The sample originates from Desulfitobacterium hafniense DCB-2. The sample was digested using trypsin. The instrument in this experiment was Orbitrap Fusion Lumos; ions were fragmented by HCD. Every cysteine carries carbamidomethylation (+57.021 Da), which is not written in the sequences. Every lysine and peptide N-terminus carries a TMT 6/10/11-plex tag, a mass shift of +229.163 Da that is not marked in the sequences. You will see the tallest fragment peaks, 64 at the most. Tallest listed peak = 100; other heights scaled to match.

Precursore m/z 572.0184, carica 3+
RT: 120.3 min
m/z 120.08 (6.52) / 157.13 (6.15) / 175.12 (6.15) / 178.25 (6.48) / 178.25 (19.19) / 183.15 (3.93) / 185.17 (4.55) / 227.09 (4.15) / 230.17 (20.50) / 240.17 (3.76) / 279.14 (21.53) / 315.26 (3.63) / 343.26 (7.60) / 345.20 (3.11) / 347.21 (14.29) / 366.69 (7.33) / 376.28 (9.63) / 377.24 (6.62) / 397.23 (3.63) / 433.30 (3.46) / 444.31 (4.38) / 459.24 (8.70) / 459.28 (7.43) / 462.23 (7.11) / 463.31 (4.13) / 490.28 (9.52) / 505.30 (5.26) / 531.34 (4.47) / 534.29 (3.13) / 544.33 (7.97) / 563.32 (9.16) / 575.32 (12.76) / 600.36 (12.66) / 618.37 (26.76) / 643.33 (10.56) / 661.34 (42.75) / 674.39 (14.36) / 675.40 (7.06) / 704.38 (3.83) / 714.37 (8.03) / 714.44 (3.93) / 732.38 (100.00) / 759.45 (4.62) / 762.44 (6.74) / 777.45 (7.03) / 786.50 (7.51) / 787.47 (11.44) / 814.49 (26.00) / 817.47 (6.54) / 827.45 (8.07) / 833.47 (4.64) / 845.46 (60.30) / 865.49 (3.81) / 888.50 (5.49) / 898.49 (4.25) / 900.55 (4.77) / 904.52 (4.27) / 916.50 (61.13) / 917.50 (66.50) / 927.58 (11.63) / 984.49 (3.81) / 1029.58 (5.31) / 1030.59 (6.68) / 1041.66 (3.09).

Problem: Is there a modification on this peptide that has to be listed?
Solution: None to report.

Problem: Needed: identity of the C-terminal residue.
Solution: It is arginine (R).

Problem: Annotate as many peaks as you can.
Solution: 175.12 = y1 | 347.21 = y3 | 462.23 = y4 | 575.32 = y5 | 674.39 = y6 | 787.47 = y7 | 900.55 = y8 | 343.26 = b1 | 444.31 = b2 | 531.34 = b3 | 618.37 = b4 | 814.49 = b6 | 927.58 = b7 | 600.36 = b4-H2O | 315.26 = a1 | 786.50 = a6 | 230.17 = cleaved tag

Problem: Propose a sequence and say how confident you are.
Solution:
* ITSSPVLLVLDATR (prob. 99%)

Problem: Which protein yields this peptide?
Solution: Cobyrinate a,c-diamide synthase (cbiA, B8G0R1), residues 123 to 136.

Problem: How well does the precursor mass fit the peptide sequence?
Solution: We calculate m/z 572.0153, so the error is +5.5 ppm.